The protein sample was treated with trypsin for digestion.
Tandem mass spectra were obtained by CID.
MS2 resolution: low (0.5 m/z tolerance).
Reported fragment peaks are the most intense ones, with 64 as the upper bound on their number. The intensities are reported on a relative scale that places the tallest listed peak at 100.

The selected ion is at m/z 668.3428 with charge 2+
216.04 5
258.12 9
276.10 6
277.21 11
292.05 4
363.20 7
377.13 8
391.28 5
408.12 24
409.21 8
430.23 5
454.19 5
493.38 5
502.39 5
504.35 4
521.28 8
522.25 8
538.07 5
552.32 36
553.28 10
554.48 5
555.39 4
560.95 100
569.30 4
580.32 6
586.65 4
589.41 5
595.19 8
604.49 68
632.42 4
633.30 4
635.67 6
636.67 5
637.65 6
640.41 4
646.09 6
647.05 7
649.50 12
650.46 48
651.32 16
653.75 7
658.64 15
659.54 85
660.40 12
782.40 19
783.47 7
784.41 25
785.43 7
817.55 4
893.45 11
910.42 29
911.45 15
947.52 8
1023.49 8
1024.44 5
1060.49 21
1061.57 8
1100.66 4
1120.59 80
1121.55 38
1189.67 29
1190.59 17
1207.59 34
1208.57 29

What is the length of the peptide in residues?
11 amino acid residues.

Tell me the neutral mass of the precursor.
From (m/z − 1.00728) × 2 we get 1334.671 Da.

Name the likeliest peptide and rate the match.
{"KSPIQDDYIEK": "99%"}

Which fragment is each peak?
560.95: y9^2+
659.54: p-H2O^2+
1120.59: y9
604.49: y10^2+
1121.55: y9 isotope
552.32: y4
1207.59: y10
1189.67: b10
1208.57: y10 isotope
910.42: y7
784.41: b7
1060.49: b9
782.40: y6
911.45: y7 isotope
893.45: y7-NH3
553.28: y4 isotope
258.12: y2-H2O
1061.57: b9 isotope
947.52: b8
1023.49: y8
785.43: b7 isotope
783.47: y6 isotope
276.10: y2
216.04: b2
1024.44: y8 isotope